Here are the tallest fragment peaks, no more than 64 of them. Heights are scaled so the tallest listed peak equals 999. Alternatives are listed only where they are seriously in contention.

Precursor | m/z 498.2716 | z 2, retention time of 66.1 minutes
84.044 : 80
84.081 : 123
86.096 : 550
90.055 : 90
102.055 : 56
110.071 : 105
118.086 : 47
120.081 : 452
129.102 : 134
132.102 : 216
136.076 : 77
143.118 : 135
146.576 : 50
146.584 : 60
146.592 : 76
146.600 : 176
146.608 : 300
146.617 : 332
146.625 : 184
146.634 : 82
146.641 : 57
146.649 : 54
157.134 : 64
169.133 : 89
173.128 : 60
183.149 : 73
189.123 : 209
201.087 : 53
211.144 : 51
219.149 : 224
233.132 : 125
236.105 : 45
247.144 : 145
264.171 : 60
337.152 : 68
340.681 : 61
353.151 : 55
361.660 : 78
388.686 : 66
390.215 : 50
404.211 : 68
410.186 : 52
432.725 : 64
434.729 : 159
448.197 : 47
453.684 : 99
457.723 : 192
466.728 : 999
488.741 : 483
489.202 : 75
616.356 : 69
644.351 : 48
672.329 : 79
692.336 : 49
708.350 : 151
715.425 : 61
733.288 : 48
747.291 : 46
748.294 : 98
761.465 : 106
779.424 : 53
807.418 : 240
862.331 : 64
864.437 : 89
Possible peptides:
- SM(+15.99)GRIFVGL, probability 99%
PTMs: oxidation on M2
Calculated mass: 994.5270 Da
Precursor error: +1.7 ppm
Matched intensity: 27%
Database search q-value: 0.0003
Source protein: Cytoplasmic dynein 2 heavy chain 1 (DYNC2H1, Q8NCM8)
Residues: 1723-1731
Protein's organism: Homo sapiens
Stretches of unproven order: S1-M2, G3-R4, I5-F6
What each peak is: [(86.096, "imm. L/I"), (120.081, "imm. F"), (807.418, "b7"), (132.102, "y1"), (189.123, "y2"), (708.350, "b6"), (761.465, "y7"), (864.437, "b8"), (404.211, "b7(2+)"), (432.725, "b8(2+)"), (779.424, "a7"), (644.351, "b6-CH4SO"), (448.197, "b4")]

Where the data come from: Species sampled: Homo sapiens. Conditions of this sample: run type: fraction series; strain: SK-N-MC expressing HLA-A*02:01; material: cells; health: Ewing sarcoma; treatment: interferon gamma; dose: 100 IU/mL; time: 24 h; extract: HLA class I peptides (bb7.2 immunoprecipitation); fraction: 9. Data were acquired on peptides that had not been treated with a protease. Instrument: Orbitrap Fusion (fragmentation by HCD).